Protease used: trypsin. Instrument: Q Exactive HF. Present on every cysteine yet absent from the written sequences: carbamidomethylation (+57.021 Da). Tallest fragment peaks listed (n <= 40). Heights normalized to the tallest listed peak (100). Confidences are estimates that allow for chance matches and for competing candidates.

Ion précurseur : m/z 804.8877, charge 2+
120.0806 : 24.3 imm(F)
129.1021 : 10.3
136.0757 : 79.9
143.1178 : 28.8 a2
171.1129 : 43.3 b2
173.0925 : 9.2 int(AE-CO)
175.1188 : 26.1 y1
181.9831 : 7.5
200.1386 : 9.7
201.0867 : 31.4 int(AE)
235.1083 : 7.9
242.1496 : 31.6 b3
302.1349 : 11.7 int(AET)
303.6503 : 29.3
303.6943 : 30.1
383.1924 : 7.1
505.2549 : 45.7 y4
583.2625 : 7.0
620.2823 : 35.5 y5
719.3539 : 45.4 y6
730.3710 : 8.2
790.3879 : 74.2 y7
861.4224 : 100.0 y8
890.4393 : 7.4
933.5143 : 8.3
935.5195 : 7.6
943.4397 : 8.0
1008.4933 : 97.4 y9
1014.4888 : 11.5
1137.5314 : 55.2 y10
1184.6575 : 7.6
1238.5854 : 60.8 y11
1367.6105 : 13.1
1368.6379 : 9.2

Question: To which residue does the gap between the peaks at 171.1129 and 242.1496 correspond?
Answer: It works out to 71.0367, which fits alanine (A) (residue mass 71.0371).

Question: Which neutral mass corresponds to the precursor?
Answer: From (m/z − 1.00728) × 2 we get 1607.761 Da.

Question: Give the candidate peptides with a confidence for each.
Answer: GLAETEFAAVDQAMR, high, 99%

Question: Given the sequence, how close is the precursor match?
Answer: The theoretical value, m/z 804.8880, yields a relative error of -0.3 ppm.

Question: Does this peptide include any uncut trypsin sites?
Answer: None were missed.

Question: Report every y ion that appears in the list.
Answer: y1, y4, y5, y6, y7, y8, y9, y10 and y11.